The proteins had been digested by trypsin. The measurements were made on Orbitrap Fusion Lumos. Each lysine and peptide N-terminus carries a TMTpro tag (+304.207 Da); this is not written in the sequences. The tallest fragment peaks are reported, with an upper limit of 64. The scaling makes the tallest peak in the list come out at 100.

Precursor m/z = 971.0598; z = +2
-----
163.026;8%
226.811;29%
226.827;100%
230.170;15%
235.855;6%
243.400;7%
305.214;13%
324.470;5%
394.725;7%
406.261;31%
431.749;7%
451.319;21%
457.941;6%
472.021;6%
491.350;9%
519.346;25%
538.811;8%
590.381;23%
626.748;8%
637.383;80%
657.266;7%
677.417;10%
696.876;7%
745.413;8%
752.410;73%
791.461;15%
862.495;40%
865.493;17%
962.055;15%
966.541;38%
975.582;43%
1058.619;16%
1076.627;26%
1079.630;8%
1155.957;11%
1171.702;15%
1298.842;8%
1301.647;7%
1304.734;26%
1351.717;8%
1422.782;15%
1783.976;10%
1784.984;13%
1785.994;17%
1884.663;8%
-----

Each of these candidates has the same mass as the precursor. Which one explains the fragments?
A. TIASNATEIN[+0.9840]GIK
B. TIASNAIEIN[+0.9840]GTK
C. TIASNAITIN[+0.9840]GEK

C fits best. Series b and y, matched ions: 10 for A, 12 for B and 16 for C.

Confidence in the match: confident, 99%
Peak labels:
- cleaved tag, 305.214
- b1, 406.261
- y1, 451.319
- a2, 491.350
- b2, 519.346
- b3, 590.381
- y3, 637.383
- b4, 677.417
- y4, 752.410
- b5, 791.461
- b6, 862.495
- y5, 865.493
- precursor-H2O 2+, 962.055
- y6, 966.541
- b7, 975.582
- b8-H2O, 1058.619
- b8, 1076.627
- y7, 1079.630
- b9-H2O, 1171.702
- b10, 1304.734
- y11, 1422.782